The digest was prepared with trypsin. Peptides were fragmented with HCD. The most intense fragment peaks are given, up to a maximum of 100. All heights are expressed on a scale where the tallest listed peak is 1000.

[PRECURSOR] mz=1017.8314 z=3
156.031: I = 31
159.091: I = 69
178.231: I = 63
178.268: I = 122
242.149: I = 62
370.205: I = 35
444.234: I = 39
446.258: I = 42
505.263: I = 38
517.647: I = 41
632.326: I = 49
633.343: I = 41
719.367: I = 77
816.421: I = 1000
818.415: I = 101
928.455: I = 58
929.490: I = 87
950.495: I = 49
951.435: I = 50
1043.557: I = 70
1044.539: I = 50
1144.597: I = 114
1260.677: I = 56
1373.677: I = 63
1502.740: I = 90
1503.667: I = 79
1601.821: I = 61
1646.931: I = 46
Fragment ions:
y6: 632.326
y7: 719.367
y8: 816.421
y9: 929.490
y10: 1043.557
y11: 1144.597
y13: 1373.677
b2: 242.149
b3: 370.205
imm(W): 159.091
Top hit: IQQSQFFAVGGTWVENDTNIPSGESLAR (prob. 90%)
Modified residues: none
Chemical formula: C134H203N37O45
Calculated monoisotopic mass: 3050.4734 Da
Precursor mass error: -0.3 ppm
Matched intensity: 61%
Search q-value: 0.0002
Neutral mass: 3050.472 Da
Residues whose order the peaks leave open: I1-Q2, S4-E15, N16-D17, G23-R28